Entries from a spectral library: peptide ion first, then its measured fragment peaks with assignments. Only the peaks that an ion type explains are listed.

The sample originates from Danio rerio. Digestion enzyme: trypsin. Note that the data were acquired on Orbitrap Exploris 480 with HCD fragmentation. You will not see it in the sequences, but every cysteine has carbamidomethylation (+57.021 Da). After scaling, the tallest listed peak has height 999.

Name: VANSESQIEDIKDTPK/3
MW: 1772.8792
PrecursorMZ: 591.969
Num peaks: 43
129.102 300 y1-H2O
143.118 999 a2
147.113 111 y1
171.113 599 b2
174.088 106 internal NS-CO
186.088 128 internal AN
189.088 92 internal SE-CO
199.072 75 internal SE-H2O
202.083 224 internal NS
216.098 203 internal SQ
217.082 140 internal SE
226.155 137 y2-H2O
244.166 932 y2
285.158 76 b3
313.115 80 internal NSE-H2O
331.125 129 internal NSE
345.216 204 y3
418.157 74 internal NSES
460.243 124 y4
529.792 125 y9 2+
584.814 86 y10-H2O 2+
585.309 110 y10-NH3 2+
588.334 243 y5
593.823 69 y10 2+
637.337 285 y11 2+
692.855 100 y12-H2O 2+
701.418 205 y6
701.861 174 y12 2+
736.358 144 y13-H2O 2+
745.374 309 y13 2+
793.880 142 y14-NH3 2+
802.396 302 y14 2+
816.445 333 y7
829.400 150 b8
837.914 263 y15 2+
927.484 112 y8-H2O
945.491 778 y8
1040.556 70 y9-H2O
1058.575 579 y9
1169.613 93 y10-NH3
1186.638 136 y10
1273.662 395 y11
1402.714 69 y12
Est. probability: 99%

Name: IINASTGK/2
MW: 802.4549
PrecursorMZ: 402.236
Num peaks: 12
129.102 461 y1-H2O
130.087 56 y1-NH3
147.114 108 y1
199.181 758 a2
204.135 132 y2
227.175 126 b2
305.183 209 y3
392.216 230 y4
463.251 176 y5
559.287 53 y6-H2O
577.295 999 y6
690.379 400 y7
Est. probability: 99%

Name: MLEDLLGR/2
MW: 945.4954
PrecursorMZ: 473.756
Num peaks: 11
175.119 92 y1
217.137 921 a2
232.141 122 y2
245.133 142 b2
345.229 95 y3
358.163 75 internal LED
458.307 274 y4
573.338 330 y5
684.377 120 y6-H2O
702.377 999 y6
815.455 339 y7
Est. probability: 99%